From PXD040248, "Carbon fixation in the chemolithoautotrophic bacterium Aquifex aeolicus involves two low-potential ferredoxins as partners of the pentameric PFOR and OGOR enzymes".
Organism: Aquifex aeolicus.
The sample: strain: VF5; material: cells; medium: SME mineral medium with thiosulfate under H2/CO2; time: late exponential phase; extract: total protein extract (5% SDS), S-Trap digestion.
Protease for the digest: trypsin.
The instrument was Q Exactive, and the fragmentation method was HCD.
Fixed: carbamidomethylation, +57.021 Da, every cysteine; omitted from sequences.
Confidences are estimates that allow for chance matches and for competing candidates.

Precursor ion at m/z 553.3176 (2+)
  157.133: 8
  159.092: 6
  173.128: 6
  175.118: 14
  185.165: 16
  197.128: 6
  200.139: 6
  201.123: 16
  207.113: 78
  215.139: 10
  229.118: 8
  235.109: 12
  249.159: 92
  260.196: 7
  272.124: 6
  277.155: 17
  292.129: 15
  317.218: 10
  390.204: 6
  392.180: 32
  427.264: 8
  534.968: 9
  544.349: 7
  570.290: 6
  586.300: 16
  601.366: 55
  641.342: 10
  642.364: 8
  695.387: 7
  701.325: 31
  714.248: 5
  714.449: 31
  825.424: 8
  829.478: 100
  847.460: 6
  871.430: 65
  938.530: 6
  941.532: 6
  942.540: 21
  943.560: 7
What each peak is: 260.196 y2 +IK | 317.218 y3 +G | 544.349 y6 +GGL | 601.366 y7 +G | 714.449 y8 +I | 829.478 y9 +D | 277.155 b2 +YL | 392.180 b3 +D | 249.159 a2 | 201.123 LD-CO internal | 229.118 LD internal
Call: YLDIGGGLGIK (0.99)
Chemical formula: C51H84N12O15
Precursor mass error: +2.5 ppm
Matched intensity: 48%
Bonds covered: 6 of 10
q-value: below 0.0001
Source protein: Diaminopimelate decarboxylase (lysA, O67262)
Position in protein: 238-248
Protein's organism: Aquifex aeolicus
Precursor neutral mass: 1104.621 Da